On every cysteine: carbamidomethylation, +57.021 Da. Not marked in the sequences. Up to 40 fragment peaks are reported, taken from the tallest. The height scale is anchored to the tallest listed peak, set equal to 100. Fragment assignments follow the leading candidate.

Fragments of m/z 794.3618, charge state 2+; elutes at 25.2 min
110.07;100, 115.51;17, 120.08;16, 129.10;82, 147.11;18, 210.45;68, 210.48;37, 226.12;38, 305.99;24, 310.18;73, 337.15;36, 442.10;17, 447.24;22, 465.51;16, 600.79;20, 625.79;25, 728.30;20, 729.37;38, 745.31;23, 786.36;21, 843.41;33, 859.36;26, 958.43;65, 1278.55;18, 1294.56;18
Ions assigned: 147.11 -> y1 +K, 310.18 -> y2 +Y, 447.24 -> y3 +H, 729.37 -> y6 +PNA, 843.41 -> y7 +N, 958.43 -> y8 +D, 600.79 -> y10++ +NK, 745.31 -> b6, 859.36 -> b7 +N, 1278.55 -> b11, 129.10 -> y1-H2O, 728.30 -> b6-NH3, 110.07 -> Imm-H, 120.08 -> Imm-F
Shortlist:
1. (-17.03)-QFENKDNPNAHYK: 99%
Elemental formula: C70H98N20O23
Bond coverage: 7 of 12
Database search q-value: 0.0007
From protein: Cysteine synthase (cysK, Q186F0)
Position in protein: 144-156
Order not shown by the fragments: Q1-E3, N4-K5, P8-A10

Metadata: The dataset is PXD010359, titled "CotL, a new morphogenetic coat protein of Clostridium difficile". The origin of the sample is Clostridioides difficile 630. The sample: strain: 630; material: spores; extract: total spore proteins, urea 8 M. The peptides result from digestion with trypsin. Instrument: Q Exactive HF, HCD.